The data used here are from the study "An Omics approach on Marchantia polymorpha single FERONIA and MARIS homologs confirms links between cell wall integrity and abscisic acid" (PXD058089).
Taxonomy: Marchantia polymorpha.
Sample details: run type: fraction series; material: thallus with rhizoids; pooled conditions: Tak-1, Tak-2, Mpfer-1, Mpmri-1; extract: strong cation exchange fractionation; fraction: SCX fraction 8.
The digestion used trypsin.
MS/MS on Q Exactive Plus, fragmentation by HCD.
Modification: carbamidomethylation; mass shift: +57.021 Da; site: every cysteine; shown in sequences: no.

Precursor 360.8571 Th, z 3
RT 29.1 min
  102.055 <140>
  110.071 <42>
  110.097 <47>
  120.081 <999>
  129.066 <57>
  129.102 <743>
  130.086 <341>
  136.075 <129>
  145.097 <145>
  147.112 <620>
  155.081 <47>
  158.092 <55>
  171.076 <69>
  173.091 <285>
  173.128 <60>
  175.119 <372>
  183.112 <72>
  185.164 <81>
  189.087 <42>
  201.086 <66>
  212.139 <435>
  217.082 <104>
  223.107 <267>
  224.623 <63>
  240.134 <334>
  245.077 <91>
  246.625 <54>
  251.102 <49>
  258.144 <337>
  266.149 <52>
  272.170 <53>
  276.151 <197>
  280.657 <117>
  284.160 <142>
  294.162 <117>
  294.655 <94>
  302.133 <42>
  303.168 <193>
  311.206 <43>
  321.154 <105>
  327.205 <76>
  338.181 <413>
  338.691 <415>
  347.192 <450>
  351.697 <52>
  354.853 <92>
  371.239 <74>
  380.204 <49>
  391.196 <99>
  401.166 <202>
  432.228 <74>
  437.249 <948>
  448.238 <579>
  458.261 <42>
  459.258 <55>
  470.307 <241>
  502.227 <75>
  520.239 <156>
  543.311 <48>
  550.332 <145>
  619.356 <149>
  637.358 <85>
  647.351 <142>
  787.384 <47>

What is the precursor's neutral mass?
1079.549 Da, obtained as 3 × (m/z − 1.00728).

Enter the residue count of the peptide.
A total of 9 residues.

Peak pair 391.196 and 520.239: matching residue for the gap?
Spacing 129.043 -> glutamate (E), residue mass 129.043.

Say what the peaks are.
147.112 is y1, 276.151 is y2, 347.192 is y3, 448.238 is y4, 224.623 is y4^2, 391.196 is b3, 520.239 is b4, 129.102 is y1-H2O, 130.086 is y1-NH3, 258.144 is y2-H2O, 543.311 is y5-H2O, 502.227 is b4-H2O, 354.853 is prec-H2O^3, 302.133 is internal TAE, 102.055 is imm(E), 120.081 is imm(F)

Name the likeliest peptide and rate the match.
FKDELTAEK
Est. probability: 99%
Next best: none found